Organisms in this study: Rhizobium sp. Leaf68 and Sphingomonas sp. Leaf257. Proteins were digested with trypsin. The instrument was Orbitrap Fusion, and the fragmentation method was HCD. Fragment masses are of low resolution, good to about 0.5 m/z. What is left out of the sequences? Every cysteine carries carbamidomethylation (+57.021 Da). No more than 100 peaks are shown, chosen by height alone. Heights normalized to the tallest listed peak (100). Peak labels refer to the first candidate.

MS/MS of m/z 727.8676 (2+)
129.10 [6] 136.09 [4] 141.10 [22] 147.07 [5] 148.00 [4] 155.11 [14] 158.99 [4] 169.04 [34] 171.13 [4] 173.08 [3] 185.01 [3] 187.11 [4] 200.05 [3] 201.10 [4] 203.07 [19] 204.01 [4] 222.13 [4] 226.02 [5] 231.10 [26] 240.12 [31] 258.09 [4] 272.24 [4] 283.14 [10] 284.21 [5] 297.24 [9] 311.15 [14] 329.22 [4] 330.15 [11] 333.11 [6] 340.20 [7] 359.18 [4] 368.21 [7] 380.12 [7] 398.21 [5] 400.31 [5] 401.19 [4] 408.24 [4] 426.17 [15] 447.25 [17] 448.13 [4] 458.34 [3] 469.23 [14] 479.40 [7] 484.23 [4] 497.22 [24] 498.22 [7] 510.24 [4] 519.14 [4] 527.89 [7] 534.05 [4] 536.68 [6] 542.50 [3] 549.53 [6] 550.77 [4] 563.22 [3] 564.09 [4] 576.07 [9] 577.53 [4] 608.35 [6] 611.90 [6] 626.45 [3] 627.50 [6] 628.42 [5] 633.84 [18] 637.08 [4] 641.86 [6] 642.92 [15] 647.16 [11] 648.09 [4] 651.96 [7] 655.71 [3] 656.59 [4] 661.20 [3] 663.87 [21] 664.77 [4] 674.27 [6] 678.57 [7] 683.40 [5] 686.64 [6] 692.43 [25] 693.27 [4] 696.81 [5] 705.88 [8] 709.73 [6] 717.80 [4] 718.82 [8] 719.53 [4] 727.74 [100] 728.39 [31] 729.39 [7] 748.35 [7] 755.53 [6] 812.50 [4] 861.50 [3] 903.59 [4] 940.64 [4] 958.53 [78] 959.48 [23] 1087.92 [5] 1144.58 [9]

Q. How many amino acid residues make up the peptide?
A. 15 residues in total.

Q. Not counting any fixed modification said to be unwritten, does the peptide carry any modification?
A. No modifications to list.

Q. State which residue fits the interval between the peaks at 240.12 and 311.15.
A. The match is alanine (A): gap 71.03, residue mass 71.04.

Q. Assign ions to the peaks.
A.
129.10 y1-H2O
141.10 a2
147.07 y1
158.99 imm. W
169.04 b2
222.13 b3-H2O
240.12 b3
283.14 a4
311.15 b4
333.11 y2
340.20 a5
368.21 b5
447.25 y4
448.13 y4 isotope
469.23 a6
497.22 b6
498.22 b6 isotope
647.16 y6
648.09 y6 isotope
692.43 y14²⁺
718.82 parent-H2O²⁺
748.35 y7
958.53 y9
959.48 y9 isotope
1144.58 y11

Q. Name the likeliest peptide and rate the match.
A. {"APAAGEPLTAEGGWK": "99%"}

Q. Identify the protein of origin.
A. C-type lysozyme inhibitor domain-containing protein (N4G62_11675, A0ABU5LSI1, Sphingomonas sanguinis), residues 92 to 106 (not unique: other genes encoding it, 2).

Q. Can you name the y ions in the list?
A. y1, y2, y4, y6, y7, y9, y11 and y14.